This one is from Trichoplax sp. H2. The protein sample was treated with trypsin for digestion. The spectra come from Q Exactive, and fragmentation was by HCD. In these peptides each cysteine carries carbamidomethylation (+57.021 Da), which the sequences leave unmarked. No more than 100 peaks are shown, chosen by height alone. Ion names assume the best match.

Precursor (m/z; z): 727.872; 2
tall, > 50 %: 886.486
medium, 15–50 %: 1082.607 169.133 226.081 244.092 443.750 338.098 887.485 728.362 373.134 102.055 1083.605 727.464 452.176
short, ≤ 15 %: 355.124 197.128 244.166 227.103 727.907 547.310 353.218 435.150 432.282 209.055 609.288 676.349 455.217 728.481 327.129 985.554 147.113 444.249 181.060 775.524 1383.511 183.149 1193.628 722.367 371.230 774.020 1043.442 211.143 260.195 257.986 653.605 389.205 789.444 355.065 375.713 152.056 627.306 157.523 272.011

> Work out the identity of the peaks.
y8 = 886.486; y10 = 1082.607; int. PV-28 = 169.133; b2-18 = 226.081; b2 = 244.092; y8^2 = 443.750; y8 iso1 = 887.485; b3 = 373.134; a1 = 102.055; y10 iso1 = 1083.605; b4-18 = 452.176; b3-18 = 355.124; int. PV = 197.128; int. EP = 227.103; y5 = 547.310; y4 = 432.282; y6 = 676.349; y9 = 985.554; y1 = 147.113; y8^2 iso1 = 444.249; int. PL-28 = 183.149; y11-18 = 1193.628; int. PL = 211.143; y2 = 260.195

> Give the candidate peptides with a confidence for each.
ENEPVPLEDATIK, 99%

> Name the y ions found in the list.
y1, y2, y4, y5, y6, y8, y9 and y10.

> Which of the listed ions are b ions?
b2 and b3.

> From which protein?
NADP-dependent oxidoreductase domain-containing protein (TRIADDRAFT_29280, B3S4W9, Trichoplax adhaerens), residues 224 to 236.

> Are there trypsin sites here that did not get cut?
No missed cleavages.